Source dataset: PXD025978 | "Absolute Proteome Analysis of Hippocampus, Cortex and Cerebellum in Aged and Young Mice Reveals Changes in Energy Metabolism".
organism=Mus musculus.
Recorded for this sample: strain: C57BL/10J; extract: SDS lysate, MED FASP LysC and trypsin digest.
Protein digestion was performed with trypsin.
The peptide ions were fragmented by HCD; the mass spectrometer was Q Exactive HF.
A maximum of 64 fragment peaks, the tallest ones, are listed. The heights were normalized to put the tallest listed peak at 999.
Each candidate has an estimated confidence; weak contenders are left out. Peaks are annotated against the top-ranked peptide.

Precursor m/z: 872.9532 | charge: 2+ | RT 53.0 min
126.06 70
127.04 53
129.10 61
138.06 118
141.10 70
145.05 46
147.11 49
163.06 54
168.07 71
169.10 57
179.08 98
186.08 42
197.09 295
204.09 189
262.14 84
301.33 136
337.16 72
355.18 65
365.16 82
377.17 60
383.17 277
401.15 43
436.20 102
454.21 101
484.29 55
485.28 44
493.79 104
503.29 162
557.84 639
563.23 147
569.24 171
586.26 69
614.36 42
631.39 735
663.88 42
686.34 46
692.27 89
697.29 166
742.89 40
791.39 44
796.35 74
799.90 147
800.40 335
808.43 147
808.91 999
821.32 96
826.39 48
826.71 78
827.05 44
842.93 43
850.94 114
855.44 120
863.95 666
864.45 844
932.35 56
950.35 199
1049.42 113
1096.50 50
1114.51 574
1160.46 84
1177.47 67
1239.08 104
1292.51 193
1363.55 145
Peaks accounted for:
| m/z | ion |
|---|---|
| 147.11 | y1 |
| 631.39 | y5 |
| 557.84 | y9 2+ |
| 663.88 | y11 2+ |
| 808.43 | y14 2+ |
| 1114.51 | b10 |
| 686.34 | b12 2+ |
| 742.89 | b13 2+ |
| 799.90 | b14 2+ |
| 129.10 | y1-H2O |
| 614.36 | y5-NH3 |
| 401.15 | b4-H2O |
| 1096.50 | b10-H2O |
| 791.39 | b14-NH3 2+ |
| 863.95 | precursor-H2O 2+ |
| 864.45 | precursor-NH3 2+ |
| 484.29 | internal DVRI |
| 485.28 | internal TRLN |
Candidates, best first:
#1 EMGTPDVRIDTRLNK [almost certain, 99%]
Modifications: none
Error: -1.1 ppm
Intensity explained: 42%
Backbone bonds with an ion: 7 of 14
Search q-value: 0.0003
Protein: Large ribosomal subunit protein eL31 (Rpl31, P62900)
Taxon: Mus musculus
Stretches of unproven order: M2-T4, P5-D6, V7-D10, T11-R12